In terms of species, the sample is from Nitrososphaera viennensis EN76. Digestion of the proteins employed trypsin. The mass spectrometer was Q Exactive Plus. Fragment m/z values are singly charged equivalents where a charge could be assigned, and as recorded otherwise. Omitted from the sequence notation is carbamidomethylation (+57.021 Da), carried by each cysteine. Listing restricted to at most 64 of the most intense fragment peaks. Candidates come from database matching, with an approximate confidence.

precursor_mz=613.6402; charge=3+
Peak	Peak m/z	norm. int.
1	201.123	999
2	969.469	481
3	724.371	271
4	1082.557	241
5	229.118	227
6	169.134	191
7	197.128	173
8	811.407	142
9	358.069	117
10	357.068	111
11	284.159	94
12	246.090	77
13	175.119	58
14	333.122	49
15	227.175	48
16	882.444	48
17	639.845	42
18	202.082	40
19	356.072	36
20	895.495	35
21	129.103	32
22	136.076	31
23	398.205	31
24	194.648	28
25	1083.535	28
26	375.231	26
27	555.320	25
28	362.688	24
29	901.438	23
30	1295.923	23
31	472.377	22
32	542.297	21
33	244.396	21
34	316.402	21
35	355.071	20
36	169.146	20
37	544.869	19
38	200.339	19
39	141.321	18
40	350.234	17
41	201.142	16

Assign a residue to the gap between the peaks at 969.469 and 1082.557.
Subtraction gives 113.088, which matches the residue mass of leucine or isoleucine (L/I) (113.084).

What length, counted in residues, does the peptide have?
It contains 17 residues.

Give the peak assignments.
ion	m/z
y1	175.119
y3	375.231
y6	724.371
y6 2+	362.688
y7	811.407
y8	882.444
y9	969.469
y10	1082.557
y12 2+	639.845
b2	229.118
a2	201.123
PV-CO internal	169.134
PV internal	197.128
NS internal	202.082
MN internal	246.090
SPV internal	284.159
MNS internal	333.122
NSPV internal	398.205

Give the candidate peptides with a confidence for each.
DIMNSPVISASPHDTVR 99%